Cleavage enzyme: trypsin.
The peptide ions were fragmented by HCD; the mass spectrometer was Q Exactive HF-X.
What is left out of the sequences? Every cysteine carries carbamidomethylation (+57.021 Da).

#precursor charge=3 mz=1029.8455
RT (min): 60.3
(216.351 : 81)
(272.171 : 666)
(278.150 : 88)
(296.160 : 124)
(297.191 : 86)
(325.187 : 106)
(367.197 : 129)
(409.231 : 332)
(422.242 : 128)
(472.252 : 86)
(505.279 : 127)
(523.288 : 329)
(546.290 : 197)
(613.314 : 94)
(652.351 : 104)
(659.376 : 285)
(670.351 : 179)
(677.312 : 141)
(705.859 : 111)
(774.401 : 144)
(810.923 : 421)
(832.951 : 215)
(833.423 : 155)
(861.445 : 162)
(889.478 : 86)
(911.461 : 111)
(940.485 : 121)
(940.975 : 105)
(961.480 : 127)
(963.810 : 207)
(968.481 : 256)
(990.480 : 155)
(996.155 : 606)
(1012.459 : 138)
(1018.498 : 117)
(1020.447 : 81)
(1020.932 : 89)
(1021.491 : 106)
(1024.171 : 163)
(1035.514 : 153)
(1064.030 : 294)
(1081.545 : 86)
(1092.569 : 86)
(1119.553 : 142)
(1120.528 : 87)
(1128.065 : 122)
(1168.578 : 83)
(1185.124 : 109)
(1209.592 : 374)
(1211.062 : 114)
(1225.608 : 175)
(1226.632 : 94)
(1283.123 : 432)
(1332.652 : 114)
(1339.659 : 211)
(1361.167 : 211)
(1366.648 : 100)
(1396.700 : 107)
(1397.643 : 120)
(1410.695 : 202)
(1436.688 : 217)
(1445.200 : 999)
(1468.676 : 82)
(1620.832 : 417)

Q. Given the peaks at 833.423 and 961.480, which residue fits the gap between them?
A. The gap equals 128.057 and corresponds to glutamine (Q), which has a residue mass of 128.059.

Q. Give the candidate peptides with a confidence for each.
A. TPPAGVFYQGW(kyn)SATPIANGSLGHDIHHPR 90%

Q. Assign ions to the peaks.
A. {"y2": 272.171, "b3-H2O": 278.150, "b3": 296.160, "int PAGV": 325.187, "b4": 367.197, "y3": 409.231, "int PPAGV": 422.242, "int PAGVF": 472.252, "b6-H2O": 505.279, "b6": 523.288, "y4": 546.290, "y11^2+": 613.314, "b7-H2O": 652.351, "y5": 659.376, "b7": 670.351, "y13^2+": 705.859, "y6": 774.401, "y15^2+": 810.923, "b8": 833.423, "y16^2+": 861.445, "y7": 911.461, "y18^2+": 940.485, "b9": 961.480, "y27^3+": 963.810, "y8": 968.481, "y28^3+": 996.155, "b10": 1018.498, "prec-NH3^3+": 1024.171, "y19^2+": 1035.514, "y20^2+": 1064.030, "y21-NH3^2+": 1119.553, "y21^2+": 1128.065, "y22^2+": 1209.592, "y11": 1225.608, "y23^2+": 1283.123, "y24^2+": 1332.652, "y12": 1339.659, "y25^2+": 1361.167, "b13": 1366.648, "y26^2+": 1396.700, "y13": 1410.695, "y27-NH3^2+": 1436.688, "y27^2+": 1445.200, "y15": 1620.832}